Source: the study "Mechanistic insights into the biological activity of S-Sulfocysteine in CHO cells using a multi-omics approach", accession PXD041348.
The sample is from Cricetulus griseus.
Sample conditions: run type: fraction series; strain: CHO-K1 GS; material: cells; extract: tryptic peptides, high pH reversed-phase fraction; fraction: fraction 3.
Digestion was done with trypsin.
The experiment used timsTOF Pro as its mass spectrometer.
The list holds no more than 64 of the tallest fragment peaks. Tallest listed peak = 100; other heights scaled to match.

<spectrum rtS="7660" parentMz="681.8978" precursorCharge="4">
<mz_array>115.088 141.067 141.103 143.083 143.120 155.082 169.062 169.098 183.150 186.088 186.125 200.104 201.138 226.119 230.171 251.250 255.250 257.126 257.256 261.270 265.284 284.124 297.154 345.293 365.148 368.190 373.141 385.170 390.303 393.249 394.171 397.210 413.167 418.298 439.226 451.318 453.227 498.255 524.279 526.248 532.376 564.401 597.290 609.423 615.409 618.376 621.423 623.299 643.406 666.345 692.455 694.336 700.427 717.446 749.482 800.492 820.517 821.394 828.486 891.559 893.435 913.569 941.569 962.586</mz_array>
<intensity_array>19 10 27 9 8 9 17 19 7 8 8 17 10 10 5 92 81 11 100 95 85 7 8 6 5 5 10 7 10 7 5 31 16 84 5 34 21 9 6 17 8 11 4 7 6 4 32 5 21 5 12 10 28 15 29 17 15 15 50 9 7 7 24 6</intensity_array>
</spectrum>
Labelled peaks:
ion	m/z
y1 +K[TMTpro]	451.318
y2 +I	564.401
y3 +G	621.423
y4 +A	692.455
y5 +G	749.482
y6 +A	820.517
y7 +A	891.559
y8 +A	962.586
b1 +[TMTpro]-L	418.298
b3 +PQ	643.406
b4 +G	700.427
b5 +Q	828.486
b6 +L	941.569
a1	390.303
a3	615.409
a5	800.492
a6	913.569
int. GAG	186.088
int. AAG	200.104
int. PEG	284.124
int. PAQ	297.154
int. PAQA	368.190
int. PEGE	413.167
int. PAQAA	439.226
int. PQGQL	524.279
int. PEGEL	526.248
int. PEGELP	623.299
Best hit: [TMTpro]-LPQGQLPEGELPAQAAAGAGIK[TMTpro]
Probability: 99%
Modified residues: a TMTpro tag on the N-terminus and a TMTpro tag on K22
Theoretical neutral mass: 2723.5467 Da
Error: +5.6 ppm
Share of listed intensity explained: 38%
Bonds covered: 13 of 21
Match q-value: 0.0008
Protein match: Protein AHNAK2 isoform X2 (Ahnak2, A0A9J7FZR3)
Organism: Cricetulus griseus